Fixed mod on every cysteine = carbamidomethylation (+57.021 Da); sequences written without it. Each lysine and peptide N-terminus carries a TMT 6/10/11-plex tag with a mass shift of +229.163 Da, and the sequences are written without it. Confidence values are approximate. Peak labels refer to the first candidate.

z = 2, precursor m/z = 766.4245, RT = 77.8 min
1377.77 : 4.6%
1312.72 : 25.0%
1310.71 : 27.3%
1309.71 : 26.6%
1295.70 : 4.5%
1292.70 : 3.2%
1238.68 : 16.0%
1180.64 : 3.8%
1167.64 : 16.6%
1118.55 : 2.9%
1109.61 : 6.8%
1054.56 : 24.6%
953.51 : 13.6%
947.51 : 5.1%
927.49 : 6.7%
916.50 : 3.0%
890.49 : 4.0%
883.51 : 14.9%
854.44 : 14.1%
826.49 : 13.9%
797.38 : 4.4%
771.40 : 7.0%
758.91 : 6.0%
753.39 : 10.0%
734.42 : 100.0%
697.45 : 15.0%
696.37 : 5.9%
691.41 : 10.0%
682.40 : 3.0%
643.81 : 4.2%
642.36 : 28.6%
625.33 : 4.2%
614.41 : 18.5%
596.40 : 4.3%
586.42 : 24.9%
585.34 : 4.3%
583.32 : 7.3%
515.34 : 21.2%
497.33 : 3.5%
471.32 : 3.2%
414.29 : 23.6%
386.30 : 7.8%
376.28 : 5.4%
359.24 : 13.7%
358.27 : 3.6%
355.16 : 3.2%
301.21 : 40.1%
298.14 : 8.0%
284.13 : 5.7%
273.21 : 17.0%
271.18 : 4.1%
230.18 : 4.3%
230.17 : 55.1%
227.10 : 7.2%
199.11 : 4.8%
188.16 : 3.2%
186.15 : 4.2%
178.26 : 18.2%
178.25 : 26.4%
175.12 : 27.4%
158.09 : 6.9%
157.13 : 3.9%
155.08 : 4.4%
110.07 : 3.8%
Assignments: 175.12 = y1 +R, 359.24 = y3 +AL, 585.34 = y5 +PE, 642.36 = y6 +G, 771.40 = y7 +E, 1118.55 = y10 +TVM(ox), 301.21 = b1 +A, 414.29 = b2 +I, 515.34 = b3 +T, 614.41 = b4 +V, 890.49 = b6 +M(ox)E, 947.51 = b7 +G, 158.09 = y1-NH3, 271.18 = y2-NH3, 625.33 = y6-NH3, 753.39 = y7-H2O, 854.44 = y8-CH4SO, 953.51 = y9-CH4SO, 1054.56 = y10-CH4SO, 1167.64 = y11-CH4SO, 497.33 = b3-H2O, 596.40 = b4-H2O, 697.45 = b5-CH4SO, 826.49 = b6-CH4SO, 883.51 = b7-CH4SO, 1109.61 = b9-CH4SO, 1180.64 = b10-CH4SO, 273.21 = a1, 386.30 = a2, 586.42 = a4, 734.42 = p-CH4SO++, 284.13 = internal EGP, 298.14 = internal PEA, 355.16 = internal GPEA, 230.17 = cleaved tag
Interpretation: AITVM(ox)EGPEALR [0.99]
Formula: C63[13C]4H115N16[15N]O21S | Theoretical neutral mass: 1530.8279 Da | Precursor error: +4.3 ppm | Organism: Desulfitobacterium hafniense | Residues whose order the peaks leave open: P8-E9, A10-L11

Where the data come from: Taxonomy: Desulfitobacterium hafniense DCB-2. Sample conditions: strain: DCB-2; material: cells; extract: OFF-Gel peptide fraction; fraction: 02. The proteins had been digested by trypsin. Spectra from Orbitrap Fusion Lumos, fragmentation method HCD.